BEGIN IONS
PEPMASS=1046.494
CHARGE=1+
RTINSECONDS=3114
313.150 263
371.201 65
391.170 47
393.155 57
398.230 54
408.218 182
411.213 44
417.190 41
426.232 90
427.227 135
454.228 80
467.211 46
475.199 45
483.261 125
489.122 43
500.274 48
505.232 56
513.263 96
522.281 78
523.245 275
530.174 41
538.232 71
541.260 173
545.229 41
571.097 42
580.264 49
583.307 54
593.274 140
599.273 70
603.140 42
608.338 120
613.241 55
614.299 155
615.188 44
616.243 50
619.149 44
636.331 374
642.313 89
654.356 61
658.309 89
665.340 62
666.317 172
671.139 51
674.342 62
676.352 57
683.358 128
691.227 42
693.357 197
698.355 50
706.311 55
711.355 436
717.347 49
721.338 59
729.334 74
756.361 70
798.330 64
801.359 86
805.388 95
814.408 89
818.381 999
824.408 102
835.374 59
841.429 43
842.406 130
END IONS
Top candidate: DLPQSIGMW 0.99
Modified residues: none; Calculated mass: 1045.4903 Da; Share of listed intensity explained: 58%; Cleavages seen: 7 of 8; Species: Homo sapiens; Neutral mass: 1045.487 Da
Peaks accounted for:
313.150 → PQS internal
393.155 → y3
426.232 → a4
454.228 → b4
483.261 → PQSIG internal
513.263 → a5
523.245 → b5-H2O
541.260 → b5
593.274 → y5
614.299 → PQSIGM internal
636.331 → b6-H2O
654.356 → b6
693.357 → b7-H2O
711.355 → b7
721.338 → y6
801.359 → y7-NH3
814.408 → a8
818.381 → y7
824.408 → b8-H2O
842.406 → b8

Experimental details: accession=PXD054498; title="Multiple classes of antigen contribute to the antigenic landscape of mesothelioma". Sample origin: Homo sapiens. The study maps the HLA class I immunopeptidome of mesothelioma to find candidate vaccine antigens such as cancer-testis antigens, endogenous retrovirus peptides and modified peptides. This deposit holds four pleural effusion cell samples, one per patient with epithelioid mesothelioma, each analysed once; there is no control group. The sample: material: pleural effusion cells; clinical group: epithelioid malignant pleural mesothelioma; extract: HLA class I peptides (W6/32 immunoprecipitation). The experiment did not involve protease digestion of the sample. For these measurements the instrument was Bruker Daltonics timsTOF series.